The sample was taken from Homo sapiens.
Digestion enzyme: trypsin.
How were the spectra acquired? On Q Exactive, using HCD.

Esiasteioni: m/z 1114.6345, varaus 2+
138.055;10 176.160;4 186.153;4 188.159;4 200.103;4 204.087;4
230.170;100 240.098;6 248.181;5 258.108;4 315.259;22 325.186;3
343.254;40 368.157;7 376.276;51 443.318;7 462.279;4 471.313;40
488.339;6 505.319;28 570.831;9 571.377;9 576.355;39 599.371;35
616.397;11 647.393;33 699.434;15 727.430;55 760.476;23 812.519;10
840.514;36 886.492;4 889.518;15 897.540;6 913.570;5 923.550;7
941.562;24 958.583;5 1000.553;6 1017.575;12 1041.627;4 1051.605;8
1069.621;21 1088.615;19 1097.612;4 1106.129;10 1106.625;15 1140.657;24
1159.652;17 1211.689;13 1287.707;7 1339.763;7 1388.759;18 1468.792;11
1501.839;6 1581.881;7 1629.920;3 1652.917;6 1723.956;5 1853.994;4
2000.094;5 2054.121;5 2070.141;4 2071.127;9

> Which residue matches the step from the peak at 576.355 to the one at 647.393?
The gap comes to 71.038. The residue that fits is alanine (A), residue mass 71.037.

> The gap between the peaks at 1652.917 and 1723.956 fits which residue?
Spacing 71.039 -> alanine (A), residue mass 71.037.

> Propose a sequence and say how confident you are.
(tmt)-LQQQLTQAAQELAAEK(tmt) - 99%

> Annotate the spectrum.
ion	m/z
tag ion	230.170
b4	727.430
y1	376.276
b2	471.313
b1	343.254
y3	576.355
b5	840.514
b3	599.371
y4	647.393
y2	505.319
b8	1140.657
b6	941.562
y5	760.476
a1	315.259
b7	1069.621
y8	1088.615
y11	1388.759
y9	1159.652
a4	699.434
precursor-NH3++ M+1	1106.625
y6	889.518
b9	1211.689
y7	1017.575
b11	1468.792
precursor-NH3++	1106.129
a5	812.519
a3	571.377
b7-H2O	1051.605
b6-H2O	923.550
a2	443.318
b12	1581.881
y10	1287.707
b10	1339.763
y7-NH3	1000.553
b13	1652.917
y12	1501.839
int. QE-H2O	240.098
a6	913.570
b14	1723.956
a7	1041.627
int. QE	258.108
int. QA	200.103

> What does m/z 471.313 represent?
For m/z 471.313, the assignment is b2: the first 2 residues (LQ), charge 1+.